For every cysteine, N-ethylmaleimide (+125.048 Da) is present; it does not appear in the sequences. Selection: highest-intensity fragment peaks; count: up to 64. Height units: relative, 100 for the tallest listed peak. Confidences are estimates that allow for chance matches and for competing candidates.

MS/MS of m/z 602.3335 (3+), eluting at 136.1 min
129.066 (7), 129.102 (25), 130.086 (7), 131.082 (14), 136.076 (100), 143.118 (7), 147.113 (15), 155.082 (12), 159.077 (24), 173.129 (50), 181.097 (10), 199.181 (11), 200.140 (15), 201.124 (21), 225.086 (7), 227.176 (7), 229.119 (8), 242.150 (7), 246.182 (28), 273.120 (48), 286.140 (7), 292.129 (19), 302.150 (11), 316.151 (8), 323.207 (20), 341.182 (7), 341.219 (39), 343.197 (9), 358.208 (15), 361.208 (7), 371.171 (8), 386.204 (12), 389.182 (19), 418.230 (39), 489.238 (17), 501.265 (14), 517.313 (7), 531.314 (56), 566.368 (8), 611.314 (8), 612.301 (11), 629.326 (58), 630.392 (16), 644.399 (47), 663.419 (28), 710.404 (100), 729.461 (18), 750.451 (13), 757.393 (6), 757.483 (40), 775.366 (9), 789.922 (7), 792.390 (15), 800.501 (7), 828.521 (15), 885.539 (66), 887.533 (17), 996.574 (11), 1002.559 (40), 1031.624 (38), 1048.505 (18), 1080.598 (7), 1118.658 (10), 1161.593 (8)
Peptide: KDVSAQYQGALLLGDVK
Match probability: 0.99
PTMs: none
Formula: C80H133N21O26
Share of listed intensity explained: 54%
Backbone bonds with an ion: 13 of 16
Protein match: Coatomer subunit alpha (alphaCOP, O77285)
Protein positions: 726-742
Measured neutral mass: 1803.979 Da
Residues whose order the peaks leave open: K1-V3, S4-A5
Peak identities: 147.113 y1+; 246.182 y2+; 361.208 y3+; 418.230 y4+; 531.314 y5+; 644.399 y6+; 757.483 y7+; 828.521 y8+; 885.539 y9+; 343.197 b3+; 501.265 b5+; 629.326 b6+; 792.390 b7+; 489.238 b9++; 1048.505 b10+; 1161.593 b11+; 129.102 y1-H2O+; 130.086 y1-NH3+; 996.574 y10-NH3+; 611.314 b6-H2O+; 612.301 b6-NH3+; 775.366 b7-NH3+; 129.066 int. GA; 131.082 int. SA-CO; 159.077 int. SA; 199.181 int. LL-CO; 227.176 int. LL; 242.150 int. GAL; 286.140 int. LGD; 292.129 int. QY; 386.204 int. VSAQ; 136.076 immonium Y
Likely co-fragmented peptide: SIDSAVLQTIR (2+, m/z 601.84): 201.124 b2+; 316.151 b3+; 517.313 y4+; 630.392 y5+; 729.461 y6+; 800.501 y7+; 887.533 y8+; 1002.559 y9+

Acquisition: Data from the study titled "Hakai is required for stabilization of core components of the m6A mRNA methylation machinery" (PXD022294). The material is from Drosophila melanogaster. Conditions of this sample: strain: S2R+; material: cells; genotype: control knockdown (lacZ dsRNA). Proteins were digested with trypsin. Peptides were fragmented with HCD and the spectra were recorded on Q Exactive Plus.